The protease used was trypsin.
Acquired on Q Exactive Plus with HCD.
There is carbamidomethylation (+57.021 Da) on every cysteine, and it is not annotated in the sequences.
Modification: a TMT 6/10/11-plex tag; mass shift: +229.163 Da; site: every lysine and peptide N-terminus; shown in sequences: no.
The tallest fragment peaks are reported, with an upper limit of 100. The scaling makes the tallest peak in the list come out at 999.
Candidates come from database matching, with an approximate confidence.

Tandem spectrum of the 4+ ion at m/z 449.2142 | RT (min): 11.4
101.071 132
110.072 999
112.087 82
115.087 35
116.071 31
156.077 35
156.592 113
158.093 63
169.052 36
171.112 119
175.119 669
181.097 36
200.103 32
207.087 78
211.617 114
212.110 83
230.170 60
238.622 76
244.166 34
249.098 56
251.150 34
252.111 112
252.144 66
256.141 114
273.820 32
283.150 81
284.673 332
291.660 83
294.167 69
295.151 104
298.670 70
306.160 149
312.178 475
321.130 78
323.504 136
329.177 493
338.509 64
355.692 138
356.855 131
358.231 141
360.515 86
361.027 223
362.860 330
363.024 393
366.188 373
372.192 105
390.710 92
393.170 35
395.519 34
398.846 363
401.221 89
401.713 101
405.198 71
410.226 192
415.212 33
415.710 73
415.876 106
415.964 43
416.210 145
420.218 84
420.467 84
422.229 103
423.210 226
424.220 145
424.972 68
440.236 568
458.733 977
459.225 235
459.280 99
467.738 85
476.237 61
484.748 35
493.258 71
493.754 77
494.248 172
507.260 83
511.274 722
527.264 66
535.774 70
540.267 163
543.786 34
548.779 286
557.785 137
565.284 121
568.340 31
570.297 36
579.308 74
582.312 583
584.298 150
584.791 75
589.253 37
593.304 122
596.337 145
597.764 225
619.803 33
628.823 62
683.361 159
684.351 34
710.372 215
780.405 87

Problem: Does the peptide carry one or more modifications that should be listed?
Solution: Yes, modified as follows: phosphorylation on S6.

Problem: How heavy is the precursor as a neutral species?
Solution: Neutral mass = 4 × (m/z − 1.00728) = 1792.828 Da.

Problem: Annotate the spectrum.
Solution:
- 175.12: y1
- 312.18: y2
- 156.59: y2(2+)
- 440.24: y3
- 511.27: y4
- 256.14: y4(2+)
- 582.31: y5
- 291.66: y5(2+)
- 683.36: y6
- 780.41: y7
- 390.71: y7(2+)
- 358.23: b1
- 459.28: b2
- 596.34: b3
- 298.67: b3(2+)
- 710.37: b4
- 355.69: b4(2+)
- 424.22: b5(2+)
- 283.15: b5(3+)
- 158.09: y1-NH3
- 294.17: y2-H2O
- 295.15: y2-NH3
- 422.23: y3-H2O
- 423.21: y3-NH3
- 212.11: y3-NH3(2+)
- 494.25: y4-NH3
- 565.28: y5-NH3
- 493.75: y9-H3PO4(2+)
- 579.31: b3-NH3
- 415.21: b5-H2O(2+)
- 415.71: b5-NH3(2+)
- 458.73: b6-H3PO4(2+)
- 507.26: b7-H3PO4(2+)
- 557.79: b8-H3PO4(2+)
- 597.76: b8-H2O(2+)
- 593.30: b9-H3PO4(2+)
- 628.82: b10-H3PO4(2+)
- 568.34: a3
- 200.10: int. AQ
- 252.11: int. HN
- 101.07: immonium Q
- 110.07: immonium H
- 112.09: immonium R-NH3
- 230.17: cleaved tag

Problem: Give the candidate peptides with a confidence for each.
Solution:
1. QTHNHS[Phospho]PTAAQHR - 0.99